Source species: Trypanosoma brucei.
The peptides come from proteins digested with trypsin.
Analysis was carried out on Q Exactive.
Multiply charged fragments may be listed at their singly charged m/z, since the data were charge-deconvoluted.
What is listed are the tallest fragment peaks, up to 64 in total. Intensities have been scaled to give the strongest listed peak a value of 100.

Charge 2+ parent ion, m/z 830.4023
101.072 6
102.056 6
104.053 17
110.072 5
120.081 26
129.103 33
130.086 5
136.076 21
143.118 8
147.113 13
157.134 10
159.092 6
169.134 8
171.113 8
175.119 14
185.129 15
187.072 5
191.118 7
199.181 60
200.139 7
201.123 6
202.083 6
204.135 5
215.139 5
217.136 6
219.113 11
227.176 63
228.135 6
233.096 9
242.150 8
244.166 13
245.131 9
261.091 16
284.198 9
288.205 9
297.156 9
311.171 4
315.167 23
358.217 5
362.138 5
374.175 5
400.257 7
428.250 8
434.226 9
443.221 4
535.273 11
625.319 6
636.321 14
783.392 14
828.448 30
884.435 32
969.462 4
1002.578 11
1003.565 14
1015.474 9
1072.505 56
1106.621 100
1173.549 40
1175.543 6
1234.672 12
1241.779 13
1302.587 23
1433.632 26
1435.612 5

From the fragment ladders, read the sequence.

A precursor at m/z 830.4023 with charge 2+ means a neutral mass of 1658.790 Da.

y fragments, read from the C-terminus, starting with one water and one proton (19.018):
y1 147.113: +128.095 = K
y? 434.226: +287.113 = tentatively T + W, order unknown
y? 535.273: +101.047 = T
y? 636.321: +101.048 = T
y? 783.392: +147.071 = F
y? 884.435: +101.043 = T
y? 1015.474: +131.039 = M
y? 1072.505: +57.031 = G
y? 1173.549: +101.044 = T
y? 1302.587: +129.038 = E
y? 1433.632: +131.045 = M
From the final y ion to the whole peptide (MH+): 226.17 = a mass that would fit L/I + L/I

Beginning at a proton (1.007), read the b ions from the N-terminus:
b2 227.176: +226.169 = a mass that would fit L/I + L/I
b3 358.217: +131.041 = M

That gives <gap 226.169>METGMTFTT<gap 287.113>K; these steps do not settle the rest.

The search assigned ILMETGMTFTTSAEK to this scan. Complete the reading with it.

IL accounts for the 226.169 gap (calc. 226.168).
SAE accounts for the 287.113 gap (calc. 287.112).
Its calculated mass is 1658.790 Da, and the precursor gives 1658.790.

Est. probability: 99%
Matched peaks: immonium E = 102.056, immonium M = 104.053, immonium F = 120.081, y1-H2O = 129.103, y1-NH3 = 130.086, y1 = 147.113, a2 = 199.181, LM-CO internal = 217.136, b2 = 227.176, MT internal = 233.096, LM internal = 245.131, ME internal = 261.091, b3 = 358.217, MET internal = 362.138, LME internal = 374.175, y4 = 434.226, y5 = 535.273, y6 = 636.321, y7 = 783.392, y8 = 884.435, y9 = 1015.474, y10 = 1072.505, y11 = 1173.549, y12 = 1302.587, y13 = 1433.632